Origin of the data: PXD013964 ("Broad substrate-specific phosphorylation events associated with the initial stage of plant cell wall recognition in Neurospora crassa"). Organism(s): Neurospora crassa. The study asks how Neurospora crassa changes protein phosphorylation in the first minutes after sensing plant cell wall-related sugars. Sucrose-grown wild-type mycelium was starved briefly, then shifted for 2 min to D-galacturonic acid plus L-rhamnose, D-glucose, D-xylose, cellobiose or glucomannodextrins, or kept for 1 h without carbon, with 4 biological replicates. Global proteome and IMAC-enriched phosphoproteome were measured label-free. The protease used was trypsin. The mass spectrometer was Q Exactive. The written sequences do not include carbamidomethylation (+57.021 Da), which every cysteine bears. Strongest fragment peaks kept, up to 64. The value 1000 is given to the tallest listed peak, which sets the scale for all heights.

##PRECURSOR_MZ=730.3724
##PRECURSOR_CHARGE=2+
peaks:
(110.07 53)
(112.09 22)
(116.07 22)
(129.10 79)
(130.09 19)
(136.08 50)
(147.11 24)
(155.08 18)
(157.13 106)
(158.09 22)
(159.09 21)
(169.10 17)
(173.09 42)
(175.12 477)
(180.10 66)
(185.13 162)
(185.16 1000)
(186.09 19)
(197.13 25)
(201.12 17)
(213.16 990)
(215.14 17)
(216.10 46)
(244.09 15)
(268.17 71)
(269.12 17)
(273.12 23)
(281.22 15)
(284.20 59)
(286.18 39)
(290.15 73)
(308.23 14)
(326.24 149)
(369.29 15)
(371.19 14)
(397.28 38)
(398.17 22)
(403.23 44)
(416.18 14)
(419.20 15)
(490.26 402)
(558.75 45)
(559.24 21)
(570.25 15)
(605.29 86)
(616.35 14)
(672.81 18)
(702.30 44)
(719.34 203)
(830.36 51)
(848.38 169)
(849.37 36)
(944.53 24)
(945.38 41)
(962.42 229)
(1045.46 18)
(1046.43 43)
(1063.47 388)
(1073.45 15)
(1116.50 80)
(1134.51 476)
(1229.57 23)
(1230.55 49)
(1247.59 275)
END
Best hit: LVIATNENDSLDR (secure)
Modifications: none
Molecular formula: C60H102N18O24
Calculated mass: 1458.7314 Da
Precursor error: -0.8 ppm
Matched intensity: 89%
Bonds covered: 11 of 12
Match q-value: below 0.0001
Source protein: Threonine synthase (NCU03425, Q1K5C3)
Residues: 311-323
Species: Neurospora crassa
Neutral mass: 1458.730 Da
Peaks accounted for: a2 at 185.16, b2 at 213.16, y1 at 175.12, y10 at 1134.51, y4 at 490.26, y9 at 1063.47, y11 at 1247.59, y8 at 962.42, y6 at 719.34, y7 at 848.38, int. IA at 185.13, b3 at 326.24, int. IA-CO at 157.13, y5 at 605.29, y10-H2O at 1116.50, y2 at 290.15, int. IAT-H2O at 268.17, int. VIA at 284.20, y7-H2O at 830.36, int. TN at 216.10, y10-H2O++ at 558.75, y6-NH3 at 702.30, y3 at 403.23, y9-NH3 at 1046.43, int. AT at 173.09, int. IAT at 286.18, b4 at 397.28, y11-H2O at 1229.57, y2-NH3 at 273.12, y1-NH3 at 158.09, imm(R-NH3) at 112.09, y10-NH3++ at 559.24, int. AT-H2O at 155.08, y9-H2O at 1045.46, int. SL at 201.12, int. NE at 244.09, a4 at 369.29, b3-H2O at 308.23, y7-NH3++ at 416.18